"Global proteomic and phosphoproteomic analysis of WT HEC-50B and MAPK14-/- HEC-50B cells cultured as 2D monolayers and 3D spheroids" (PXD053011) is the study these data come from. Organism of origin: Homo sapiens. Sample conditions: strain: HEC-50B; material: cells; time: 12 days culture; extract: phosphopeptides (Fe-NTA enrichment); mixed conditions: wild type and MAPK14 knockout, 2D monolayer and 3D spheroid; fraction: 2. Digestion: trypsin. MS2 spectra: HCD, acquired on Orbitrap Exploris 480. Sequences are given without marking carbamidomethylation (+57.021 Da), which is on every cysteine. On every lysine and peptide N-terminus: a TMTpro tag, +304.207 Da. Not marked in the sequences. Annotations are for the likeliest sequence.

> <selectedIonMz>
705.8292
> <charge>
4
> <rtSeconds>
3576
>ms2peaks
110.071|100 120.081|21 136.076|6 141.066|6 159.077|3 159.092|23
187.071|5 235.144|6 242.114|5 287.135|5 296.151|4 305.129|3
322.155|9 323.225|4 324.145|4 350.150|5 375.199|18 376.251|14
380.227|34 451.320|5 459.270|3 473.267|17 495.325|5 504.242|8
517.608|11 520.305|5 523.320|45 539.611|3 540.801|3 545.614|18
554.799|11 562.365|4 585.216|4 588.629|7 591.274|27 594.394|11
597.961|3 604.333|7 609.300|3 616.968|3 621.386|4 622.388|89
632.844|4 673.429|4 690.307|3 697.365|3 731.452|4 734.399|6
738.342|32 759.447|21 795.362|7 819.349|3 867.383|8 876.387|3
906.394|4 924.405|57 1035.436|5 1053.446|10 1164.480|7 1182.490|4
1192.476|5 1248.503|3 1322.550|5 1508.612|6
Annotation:
* 375.199 = y3
* 609.300 = y5
* 738.342 = y6
* 795.362 = y7
* 924.405 = y8
* 1053.446 = y9
* 473.267 = b5^2
* 296.151 = y5-18^2
* 906.394 = y8-18
* 1035.436 = y9-18
* 159.077 = internal GE-28
* 187.071 = internal GE
* 322.155 = internal WY-28
* 324.145 = internal HW
* 350.150 = internal WY
* 110.071 = Imm-H
* 120.081 = Imm-F
* 136.076 = Imm-Y
* 159.092 = Imm-W
Assignment: WAFVHWYVGEGMEEGEFSEAR, probability 0.90
Mods: only the fixed ones; Mass error: -3.5 ppm; Share of listed intensity explained: 43%; Bonds covered: 7 of 20; Protein: Tubulin alpha-3E chain (TUBA3E, Q6PEY2); Protein positions: 402-422; Precursor neutral mass: 2819.288 Da